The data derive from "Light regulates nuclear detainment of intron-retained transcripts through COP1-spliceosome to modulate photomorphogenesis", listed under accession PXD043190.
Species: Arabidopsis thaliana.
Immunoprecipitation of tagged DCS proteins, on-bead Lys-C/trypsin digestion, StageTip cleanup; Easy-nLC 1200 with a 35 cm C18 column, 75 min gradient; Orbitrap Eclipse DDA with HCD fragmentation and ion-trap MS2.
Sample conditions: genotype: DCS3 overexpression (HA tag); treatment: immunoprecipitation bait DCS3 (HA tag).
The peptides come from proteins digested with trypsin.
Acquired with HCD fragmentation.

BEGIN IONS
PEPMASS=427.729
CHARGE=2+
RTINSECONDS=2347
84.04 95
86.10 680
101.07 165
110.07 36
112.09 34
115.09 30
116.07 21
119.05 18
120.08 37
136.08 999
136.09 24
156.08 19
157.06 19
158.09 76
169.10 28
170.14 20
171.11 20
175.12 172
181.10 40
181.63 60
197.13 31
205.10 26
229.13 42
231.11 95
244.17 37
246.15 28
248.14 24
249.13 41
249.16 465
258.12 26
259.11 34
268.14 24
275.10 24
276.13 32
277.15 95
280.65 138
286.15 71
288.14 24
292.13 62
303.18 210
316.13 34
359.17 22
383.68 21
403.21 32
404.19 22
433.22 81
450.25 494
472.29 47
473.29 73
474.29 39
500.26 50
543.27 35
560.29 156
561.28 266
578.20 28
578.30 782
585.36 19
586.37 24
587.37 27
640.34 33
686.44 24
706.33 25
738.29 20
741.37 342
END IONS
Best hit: LYQFGAR
Est. probability: 99%
Matched intensity: 78% | Bonds covered: 6 of 6 | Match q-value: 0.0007 | Precursor neutral mass: 853.443 Da | Stretches of unproven order: none
Labelled peaks:
- 136.08: imm Y
- 578.30: y5+
- 86.10: imm L/I
- 450.25: y4+
- 249.16: a2+
- 741.37: y6+
- 561.28: y5-NH3+
- 303.18: y3+
- 175.12: y1+
- 101.07: imm Q
- 277.15: b2+
- 84.04: imm Q-NH3
- 433.22: y4-NH3+
- 158.09: y1-NH3+
- 286.15: y3-NH3+
- 292.13: int YQ
- 229.13: y2-NH3+
- 120.08: imm F
- 112.09: imm R-NH3
- 276.13: int QF
- 246.15: y2+
- 205.10: int FG
- 248.14: int QF-CO
- 404.19: int QFGA